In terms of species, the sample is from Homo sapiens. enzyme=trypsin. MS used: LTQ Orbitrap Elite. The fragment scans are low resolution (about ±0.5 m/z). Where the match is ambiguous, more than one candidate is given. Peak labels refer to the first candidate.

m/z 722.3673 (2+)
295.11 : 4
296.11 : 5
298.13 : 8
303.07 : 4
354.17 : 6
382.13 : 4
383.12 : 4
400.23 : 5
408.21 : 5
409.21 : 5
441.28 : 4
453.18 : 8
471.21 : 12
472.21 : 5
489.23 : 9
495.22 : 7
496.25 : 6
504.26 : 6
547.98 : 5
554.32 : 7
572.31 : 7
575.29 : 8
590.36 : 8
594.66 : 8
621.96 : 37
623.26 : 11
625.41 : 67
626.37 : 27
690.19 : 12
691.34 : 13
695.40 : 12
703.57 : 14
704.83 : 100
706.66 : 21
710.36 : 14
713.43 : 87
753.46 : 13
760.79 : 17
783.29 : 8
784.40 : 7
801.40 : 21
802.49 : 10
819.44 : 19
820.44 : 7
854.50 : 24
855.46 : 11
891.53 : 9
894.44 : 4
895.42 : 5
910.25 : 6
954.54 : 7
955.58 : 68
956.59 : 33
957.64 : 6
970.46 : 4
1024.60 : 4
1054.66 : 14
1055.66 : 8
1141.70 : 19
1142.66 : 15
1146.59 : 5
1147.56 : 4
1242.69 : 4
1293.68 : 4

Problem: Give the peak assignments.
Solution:
- y2, 298.13
- b4, 303.07
- y3-H2O, 409.21
- b6-H2O, 471.21
- b6, 489.23
- b7-H2O, 572.31
- b7, 590.36
- y5, 625.41
- y5 isotope, 626.37
- b8, 691.34
- precursor-H2O 2+, 713.43
- y6, 753.46
- b9-H2O, 801.40
- b9-H2O isotope, 802.49
- b9, 819.44
- b9 isotope, 820.44
- y7, 854.50
- y7 isotope, 855.46
- y8, 955.58
- y8 isotope, 956.59
- y9, 1054.66
- y9 isotope, 1055.66
- y10, 1141.70
- y10 isotope, 1142.66
- b12, 1146.59
- b12 isotope, 1147.56
- b13, 1293.68

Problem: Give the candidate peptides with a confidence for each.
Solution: SSGASVTTQPTEFK(+4) [firm, 99%]